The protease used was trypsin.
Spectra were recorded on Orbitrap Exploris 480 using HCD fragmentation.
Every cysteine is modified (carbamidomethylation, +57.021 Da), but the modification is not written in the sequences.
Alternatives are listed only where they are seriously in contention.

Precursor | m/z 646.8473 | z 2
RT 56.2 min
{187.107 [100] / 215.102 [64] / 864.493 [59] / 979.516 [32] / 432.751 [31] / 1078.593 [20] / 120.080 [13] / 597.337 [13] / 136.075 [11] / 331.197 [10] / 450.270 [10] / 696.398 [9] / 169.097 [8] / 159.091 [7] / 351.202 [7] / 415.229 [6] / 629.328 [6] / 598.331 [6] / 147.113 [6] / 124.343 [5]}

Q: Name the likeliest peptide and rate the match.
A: DVVDPAVFVGFK, 0.99

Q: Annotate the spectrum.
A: {"Imm-F": 120.080, "y1": 147.113, "internal-PA": 169.097, "a2": 187.107, "b2": 215.102, "y3": 351.202, "internal-PAVF": 415.229, "y8++": 432.751, "y4": 450.270, "y5": 597.337, "y6": 696.398, "y8": 864.493, "y9": 979.516, "y10": 1078.593}

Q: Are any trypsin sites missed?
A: Zero missed sites.

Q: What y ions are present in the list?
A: y1, y3, y4, y5, y6, y8, y9 and y10.

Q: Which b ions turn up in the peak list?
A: b2.